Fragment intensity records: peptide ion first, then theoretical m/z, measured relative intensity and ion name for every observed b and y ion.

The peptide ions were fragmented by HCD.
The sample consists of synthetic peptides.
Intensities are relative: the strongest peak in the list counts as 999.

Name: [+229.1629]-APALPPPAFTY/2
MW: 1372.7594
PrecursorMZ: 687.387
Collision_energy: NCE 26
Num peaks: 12
182.081 30 y1
283.129 100 y2
301.207 30 b1
430.197 20 y3
469.297 60 b3
582.381 999 b4
598.287 20 y5
679.434 90 b5
695.340 90 y6
792.393 350 y7
944.577 180 b8
1091.645 100 b9

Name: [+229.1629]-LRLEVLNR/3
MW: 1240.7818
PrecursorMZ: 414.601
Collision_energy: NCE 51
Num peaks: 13
175.119 999 y1
250.181 450 b2^2
289.162 180 y2
306.723 50 b3^2
343.254 639 b1
371.245 340 b4^2
402.246 230 y3
420.779 40 b5^2
499.355 40 b2
501.314 210 y4
630.357 100 y5
741.482 70 b4
743.441 50 y6

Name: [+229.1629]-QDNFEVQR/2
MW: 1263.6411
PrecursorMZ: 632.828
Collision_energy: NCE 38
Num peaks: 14
175.119 999 y1
303.178 118 y2
358.229 264 b1
402.246 411 y3
473.256 500 b2
531.289 29 y4
587.299 264 b3
678.357 59 y5
734.367 176 b4
792.400 323 y6
863.410 441 b5
907.427 118 y7
962.478 147 b6
1090.537 88 b7